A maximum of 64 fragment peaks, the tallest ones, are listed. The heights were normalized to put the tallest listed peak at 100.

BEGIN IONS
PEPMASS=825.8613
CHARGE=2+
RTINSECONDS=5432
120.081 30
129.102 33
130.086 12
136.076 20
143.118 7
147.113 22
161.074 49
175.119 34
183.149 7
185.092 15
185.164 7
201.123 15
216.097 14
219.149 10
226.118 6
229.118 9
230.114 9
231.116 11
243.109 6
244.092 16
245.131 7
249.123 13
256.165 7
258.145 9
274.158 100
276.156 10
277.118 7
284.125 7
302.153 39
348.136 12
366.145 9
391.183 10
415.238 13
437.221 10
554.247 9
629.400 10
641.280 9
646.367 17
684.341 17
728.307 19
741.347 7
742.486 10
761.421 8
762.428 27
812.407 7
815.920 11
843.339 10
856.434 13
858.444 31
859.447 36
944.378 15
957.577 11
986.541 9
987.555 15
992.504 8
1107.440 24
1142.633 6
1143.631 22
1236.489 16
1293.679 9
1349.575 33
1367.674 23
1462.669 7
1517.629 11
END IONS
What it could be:
  (cam)-MLLEYTDSSYDEK | moderate
  M(cam)LLEYTDSSYDEK | very low
The doubt is over which residue is modified.
Species: Mus musculus; Precursor neutral mass: 1649.708 Da
Assignments (best match): y1 +K 147.113 | y2 +E 276.156 | y3 +D 391.183 | y4 +Y 554.247 | y5 +S 641.280 | y6 +S 728.307 | y7 +D 843.339 | y8 +T 944.378 | y9 +Y 1107.440 | y10 +E 1236.489 | y11 +L 1349.575 | y12 +L 1462.669 | b2 +(cam)-ML 302.153 | b3 +L 415.238 | y1-H2O 129.102 | y1-NH3 130.086 | y2-H2O 258.145 | a1 161.074 | a2 274.158 | immonium Y 136.076

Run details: The analysed material came from Mus musculus. Sample conditions: genotype: wild type. Proteins were subjected to digestion with trypsin. Mass spectrometer Q Exactive Plus, fragmentation HCD.